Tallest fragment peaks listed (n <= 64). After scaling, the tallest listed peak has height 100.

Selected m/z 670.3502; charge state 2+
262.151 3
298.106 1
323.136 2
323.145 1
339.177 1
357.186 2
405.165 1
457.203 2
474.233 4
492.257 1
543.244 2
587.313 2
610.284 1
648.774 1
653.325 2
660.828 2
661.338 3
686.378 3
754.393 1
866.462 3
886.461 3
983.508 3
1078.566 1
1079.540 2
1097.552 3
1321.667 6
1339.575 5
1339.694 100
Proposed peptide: KNNPEAVIPDSR
Chance of being right: 0.99
Mods: none | Molecular formula: C56H94N18O20 | Calculated monoisotopic mass: 1338.6892 Da | Mass error: -2.5 ppm | Bonds covered: 7 of 11 | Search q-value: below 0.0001 | Protein: Tetratricopeptide repeat protein (Amuc_0543, B2UP11) | Location: 268-279 | Taxon: Akkermansia muciniphila
What each peak is:
* 262.151 = y2
* 474.233 = y4
* 587.313 = y5
* 686.378 = y6
* 886.461 = y8
* 983.508 = y9
* 492.257 = y9(2+)
* 1097.552 = y10
* 357.186 = b3
* 866.462 = b8
* 1078.566 = b10
* 457.203 = y4-17
* 1079.540 = y10-18
* 339.177 = b3-18
* 661.338 = prec-18(2+)
* 1339.694 = prec

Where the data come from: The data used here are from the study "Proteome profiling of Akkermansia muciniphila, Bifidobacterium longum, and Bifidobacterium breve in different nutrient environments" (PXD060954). Biological source: Akkermansia muciniphila ATCC BAA-835. Conditions of this sample: strain: ATCC BAA-835; treatment: monoculture; medium: BHI base medium; material: cell pellet; time: 24 h. Digestion was done with trypsin. Measurements were performed with timsTOF Pro as the instrument.